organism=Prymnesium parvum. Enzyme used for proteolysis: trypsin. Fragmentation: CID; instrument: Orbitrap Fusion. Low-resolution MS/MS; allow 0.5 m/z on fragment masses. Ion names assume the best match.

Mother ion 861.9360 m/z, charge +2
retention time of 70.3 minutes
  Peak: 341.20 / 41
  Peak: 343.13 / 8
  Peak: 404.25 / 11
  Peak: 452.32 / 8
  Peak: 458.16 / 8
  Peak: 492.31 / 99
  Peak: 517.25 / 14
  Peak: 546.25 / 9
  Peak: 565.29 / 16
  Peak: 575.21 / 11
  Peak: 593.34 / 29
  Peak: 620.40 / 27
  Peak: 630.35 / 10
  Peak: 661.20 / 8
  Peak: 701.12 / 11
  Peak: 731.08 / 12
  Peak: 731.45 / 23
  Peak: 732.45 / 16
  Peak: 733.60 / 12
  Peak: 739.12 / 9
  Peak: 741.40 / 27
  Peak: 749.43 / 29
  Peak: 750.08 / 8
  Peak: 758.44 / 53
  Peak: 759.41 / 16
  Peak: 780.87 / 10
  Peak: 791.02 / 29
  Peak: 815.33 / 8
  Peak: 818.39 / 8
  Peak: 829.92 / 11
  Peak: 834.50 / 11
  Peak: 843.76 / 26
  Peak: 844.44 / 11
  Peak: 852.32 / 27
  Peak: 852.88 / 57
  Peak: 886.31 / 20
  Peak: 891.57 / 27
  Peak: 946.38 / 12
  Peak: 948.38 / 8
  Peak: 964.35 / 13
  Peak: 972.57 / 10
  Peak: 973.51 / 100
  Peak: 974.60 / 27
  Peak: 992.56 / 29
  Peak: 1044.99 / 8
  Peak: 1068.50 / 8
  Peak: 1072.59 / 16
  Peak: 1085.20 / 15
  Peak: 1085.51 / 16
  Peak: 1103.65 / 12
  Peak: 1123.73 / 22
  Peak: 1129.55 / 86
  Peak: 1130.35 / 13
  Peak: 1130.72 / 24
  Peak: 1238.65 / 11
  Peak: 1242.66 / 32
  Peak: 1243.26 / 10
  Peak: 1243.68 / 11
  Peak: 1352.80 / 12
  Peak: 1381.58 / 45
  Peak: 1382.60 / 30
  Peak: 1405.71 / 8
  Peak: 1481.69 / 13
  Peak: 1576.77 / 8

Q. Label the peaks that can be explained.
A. 492.31: y4 | 620.40: y5 +K | 834.50: y7 +TL | 891.57: y8 +G | 992.56: y9 +T | 1123.73: y10 +M | 1238.65: y11 +D | 1352.80: y12 +N | 1481.69: y13 +E | 741.40: y13++ | 791.02: y14++ +V | 731.45: b7 | 1103.65: b11 | 1576.77: b15 | 815.33: b8-NH3 | 973.51: b10-NH3 | 1085.51: b11-H2O | 343.13: a4 | 852.88: precursor-H2O++

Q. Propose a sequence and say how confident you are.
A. AAVENDMTGTLKPFTK (confidence 99%)

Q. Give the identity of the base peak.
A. m/z: 973.51 | Ion: b10-NH3 | Description: the first 10 residues (AAVENDMTGT), charge 1+ after loss of ammonia

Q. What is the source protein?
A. Uncharacterized protein (AB1Y20_009951, A0AB34K5Z0), residues 287 to 302.

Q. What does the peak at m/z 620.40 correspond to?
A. m/z 620.40 represents y5, namely the last 5 residues (KPFTK), charge 1+.

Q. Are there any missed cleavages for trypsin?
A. It has none.